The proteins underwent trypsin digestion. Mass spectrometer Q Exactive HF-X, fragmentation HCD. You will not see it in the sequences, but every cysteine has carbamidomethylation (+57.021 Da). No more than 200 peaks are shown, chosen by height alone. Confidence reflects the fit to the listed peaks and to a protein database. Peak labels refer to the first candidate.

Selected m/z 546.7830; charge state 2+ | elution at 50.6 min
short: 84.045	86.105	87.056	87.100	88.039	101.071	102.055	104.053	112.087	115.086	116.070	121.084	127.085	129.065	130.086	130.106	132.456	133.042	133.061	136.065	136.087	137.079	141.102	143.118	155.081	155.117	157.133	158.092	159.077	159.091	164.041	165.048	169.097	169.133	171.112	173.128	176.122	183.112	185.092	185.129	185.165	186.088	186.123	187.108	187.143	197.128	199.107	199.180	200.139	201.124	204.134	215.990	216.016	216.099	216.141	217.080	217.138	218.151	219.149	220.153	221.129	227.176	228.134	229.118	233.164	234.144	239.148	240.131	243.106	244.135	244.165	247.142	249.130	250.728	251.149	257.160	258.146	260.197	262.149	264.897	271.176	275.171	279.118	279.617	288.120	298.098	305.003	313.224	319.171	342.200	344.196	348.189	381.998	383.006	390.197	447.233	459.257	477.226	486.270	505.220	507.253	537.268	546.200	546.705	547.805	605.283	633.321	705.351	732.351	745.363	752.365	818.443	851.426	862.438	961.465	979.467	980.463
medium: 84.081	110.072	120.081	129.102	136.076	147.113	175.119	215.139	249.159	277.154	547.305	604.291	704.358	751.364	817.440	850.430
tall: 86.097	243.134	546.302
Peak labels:
84.045  immonium E-H2O
84.081  immonium K-NH3
86.097  immonium L/I
87.100  immonium L/I isotope
88.039  immonium D
101.071  immonium Q
102.055  immonium E
120.081  immonium F
121.084  immonium F isotope
129.102  y1-H2O
130.086  y1-NH3
130.106  y1-H2O isotope
147.113  y1
201.124  internal-EV-CO
215.139  a2
219.149  internal-VF-CO
220.153  internal-VF-CO isotope
229.118  internal-EV
243.134  b2
244.135  b2 isotope
247.142  internal-VF
257.160  y2-H2O
258.146  y2-NH3
275.171  y2
342.200  b3
390.197  y3
505.220  y4
604.291  y5
751.364  y6
752.365  y6 isotope
850.430  y7
851.426  y7 isotope
961.465  y8-H2O
979.467  y8
980.463  y8 isotope
Top candidate: IEVFVDDQK
ID confidence: 99%
Theoretical neutral mass: 1091.5499 Da
Precursor error: +1.4 ppm
Intensity explained: 45%
Bonds covered: 8 of 8
Precursor neutral mass: 1091.551 Da